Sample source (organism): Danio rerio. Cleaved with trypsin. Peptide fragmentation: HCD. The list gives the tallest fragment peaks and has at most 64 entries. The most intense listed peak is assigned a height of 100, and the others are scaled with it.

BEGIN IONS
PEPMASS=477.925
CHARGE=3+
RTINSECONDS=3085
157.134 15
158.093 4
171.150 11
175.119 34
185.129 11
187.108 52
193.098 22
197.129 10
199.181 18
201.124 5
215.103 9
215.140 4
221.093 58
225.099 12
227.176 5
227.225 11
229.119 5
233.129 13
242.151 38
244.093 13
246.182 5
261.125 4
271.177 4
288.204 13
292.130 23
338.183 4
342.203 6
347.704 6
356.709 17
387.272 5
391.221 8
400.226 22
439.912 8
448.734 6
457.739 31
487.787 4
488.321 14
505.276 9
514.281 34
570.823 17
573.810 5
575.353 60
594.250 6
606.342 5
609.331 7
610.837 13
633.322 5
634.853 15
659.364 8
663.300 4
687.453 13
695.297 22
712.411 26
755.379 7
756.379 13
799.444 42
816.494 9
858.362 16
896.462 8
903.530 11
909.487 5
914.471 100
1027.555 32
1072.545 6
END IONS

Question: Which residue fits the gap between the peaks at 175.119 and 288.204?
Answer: Peak-to-peak difference 113.085; matches leucine or isoleucine (L/I), residue mass 113.084.

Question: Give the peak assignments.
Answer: 175.12 y1 +R, 288.20 y2 +I, 387.27 y3 +V, 488.32 y4 +T, 575.35 y5 +S, 712.41 y6 +H, 356.71 y6²⁺, 799.44 y7 +S, 400.23 y7²⁺, 914.47 y8 +D, 457.74 y8²⁺, 1027.56 y9 +I, 514.28 y9²⁺, 570.82 y10²⁺ +L, 606.34 y11²⁺ +A, 634.85 y12²⁺ +G, 221.09 b2 +YG, 292.13 b3 +A, 633.32 b6 +LID, 158.09 y1-NH3, 271.18 y2-NH3, 347.70 y6-H2O²⁺, 391.22 y7-H2O²⁺, 896.46 y8-H2O, 448.73 y8-H2O²⁺, 505.28 y9-H2O²⁺, 193.10 a2, 157.13 int(AL-CO), 185.13 int(AL), 199.18 int(LI-CO), 201.12 int(TV), 225.10 int(SH), 227.18 int(LI), 229.12 int(ID), 242.15 int(GAL), 342.20 int(LID)

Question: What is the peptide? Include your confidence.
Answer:
* YGALIDSHSTVIR | 0.99

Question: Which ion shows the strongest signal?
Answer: At m/z 914.471 the ion is y8, which denotes the last 8 residues (DSHSTVIR), charge 1+.

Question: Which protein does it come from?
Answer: ST3 beta-galactoside alpha-2,3-sialyltransferase 8 isoform X1 (st3gal8, A0AC58GQ76), residues 159 to 171.

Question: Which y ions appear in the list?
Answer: y1, y2, y3, y4, y5, y6, y7, y8, y9, y10, y11 and y12.

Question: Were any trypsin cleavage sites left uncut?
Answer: None were missed.